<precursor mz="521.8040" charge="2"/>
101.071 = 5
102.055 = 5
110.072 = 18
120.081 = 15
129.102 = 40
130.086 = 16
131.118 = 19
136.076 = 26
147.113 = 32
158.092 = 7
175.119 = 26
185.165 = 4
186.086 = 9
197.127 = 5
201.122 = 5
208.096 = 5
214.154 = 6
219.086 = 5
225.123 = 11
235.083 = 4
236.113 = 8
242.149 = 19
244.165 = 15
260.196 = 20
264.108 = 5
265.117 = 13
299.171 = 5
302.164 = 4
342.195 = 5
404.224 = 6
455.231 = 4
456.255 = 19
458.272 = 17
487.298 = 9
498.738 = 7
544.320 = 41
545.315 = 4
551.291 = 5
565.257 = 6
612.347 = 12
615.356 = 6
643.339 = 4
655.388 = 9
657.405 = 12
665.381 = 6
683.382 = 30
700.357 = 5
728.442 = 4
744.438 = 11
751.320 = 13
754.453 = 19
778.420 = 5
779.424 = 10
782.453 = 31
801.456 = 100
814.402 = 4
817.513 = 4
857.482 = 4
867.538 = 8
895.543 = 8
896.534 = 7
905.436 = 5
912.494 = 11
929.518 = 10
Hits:
* IQGSLGGK[+27.9949]VR [90%]
Modified residues: formylation on K8
Error: +0.3 ppm
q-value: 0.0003
Species: Mus musculus
Residues the ladder does not order: G7-V9
Fragment matches:
101.071 = 5 "imm Q"
102.055 = 5 "none"
110.072 = 18 "none"
120.081 = 15 "none"
129.102 = 40 "none"
130.086 = 16 "none"
131.118 = 19 "none"
136.076 = 26 "none"
147.113 = 32 "none"
158.092 = 7 "y1-NH3"
175.119 = 26 "y1"
185.165 = 4 "none"
186.086 = 9 "none"
197.127 = 5 "none"
201.122 = 5 "none"
208.096 = 5 "none"
214.154 = 6 "a2"
219.086 = 5 "none"
225.123 = 11 "b2-NH3"
235.083 = 4 "none"
236.113 = 8 "none"
242.149 = 19 "b2"
244.165 = 15 "none"
260.196 = 20 "none"
264.108 = 5 "none"
265.117 = 13 "none"
299.171 = 5 "b3"
302.164 = 4 "none"
342.195 = 5 "none"
404.224 = 6 "none"
455.231 = 4 "none"
456.255 = 19 "y9-H2O++"
458.272 = 17 "none"
487.298 = 9 "y4"
498.738 = 7 "none"
544.320 = 41 "y5"
545.315 = 4 "none"
551.291 = 5 "none"
565.257 = 6 "none"
612.347 = 12 "none"
615.356 = 6 "none"
643.339 = 4 "none"
655.388 = 9 "none"
657.405 = 12 "y6"
665.381 = 6 "none"
683.382 = 30 "none"
700.357 = 5 "none"
728.442 = 4 "none"
744.438 = 11 "y7"
751.320 = 13 "none"
754.453 = 19 "none"
778.420 = 5 "none"
779.424 = 10 "none"
782.453 = 31 "none"
801.456 = 100 "y8"
814.402 = 4 "none"
817.513 = 4 "none"
857.482 = 4 "none"
867.538 = 8 "none"
895.543 = 8 "none"
896.534 = 7 "none"
905.436 = 5 "none"
912.494 = 11 "y9-NH3"
929.518 = 10 "y9"

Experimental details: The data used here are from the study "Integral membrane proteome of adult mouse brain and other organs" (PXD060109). The analysed material came from Mus musculus. Conditions of this sample: genotype: wild type; material: intestine; extract: integral membrane fraction (carbonate-extracted); time: adult. Proteolysis was carried out with trypsin.